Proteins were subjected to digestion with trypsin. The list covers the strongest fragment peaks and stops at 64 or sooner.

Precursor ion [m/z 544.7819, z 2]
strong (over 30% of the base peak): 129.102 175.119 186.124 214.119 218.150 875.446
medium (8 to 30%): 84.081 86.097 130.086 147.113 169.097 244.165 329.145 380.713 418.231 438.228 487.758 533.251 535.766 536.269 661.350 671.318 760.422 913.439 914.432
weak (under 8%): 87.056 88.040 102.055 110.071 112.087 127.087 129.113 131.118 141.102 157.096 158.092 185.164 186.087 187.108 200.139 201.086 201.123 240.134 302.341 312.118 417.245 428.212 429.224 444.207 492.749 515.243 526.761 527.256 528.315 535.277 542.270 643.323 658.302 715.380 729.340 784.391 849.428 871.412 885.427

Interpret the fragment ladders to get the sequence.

Charge 2+ and m/z 544.7819 put the neutral mass of the precursor at 1087.549 Da.

Take water plus a proton (19.018) as the start and read the y series from the C-terminus:
y1 147.113: +128.095 = K
y2 218.150: +71.037 = A
y4 418.231: +200.081 = a gap, perhaps A + E
y5 533.251: +115.020 = D
y6 661.350: +128.099 = K
y7 760.422: +99.072 = V
y8 875.446: +115.024 = D
End of the y ladder to MH+: 213.11 = a gap, perhaps G + R, or N + V

In the b series, reading runs from the N-terminus and begins at a proton (1.007):
b2 214.119: +213.112 = a gap, perhaps G + R, or N + V
b3 329.145: +115.026 = D
b4 428.212: +99.067 = V
b 871.412: +443.200 = a gap, not read here
The last b ion falls 199.13 short of MH+ minus water, which corresponds to a gap, perhaps A + K

That gives (213.112 Da)DVKD(200.081 Da)AK; these steps do not settle the rest.

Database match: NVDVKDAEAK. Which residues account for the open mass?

The gap of 213.112 is NV, calculated 213.111.
The gap of 200.081 is AE, calculated 200.080.
The whole peptide comes to 1087.551 Da, against 1087.549 measured.

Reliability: 99%
Fragment ions:
84.081	K-NH3 immonium
87.056	a1
88.040	D immonium
102.055	E immonium
129.102	y1-H2O
130.086	y1-NH3
147.113	y1
186.124	a2
200.139	y2-H2O
201.086	internal AE
201.123	y2-NH3
214.119	b2
218.150	y2
312.118	b3-NH3
329.145	b3
380.713	y7^2+
418.231	y4
428.212	b4
429.224	y8-H2O^2+
438.228	y8^2+
444.207	internal KDAE
487.758	y9^2+
515.243	y5-H2O
533.251	y5
536.269	parent-NH3^2+
661.350	y6
760.422	y7
871.412	b8
875.446	y8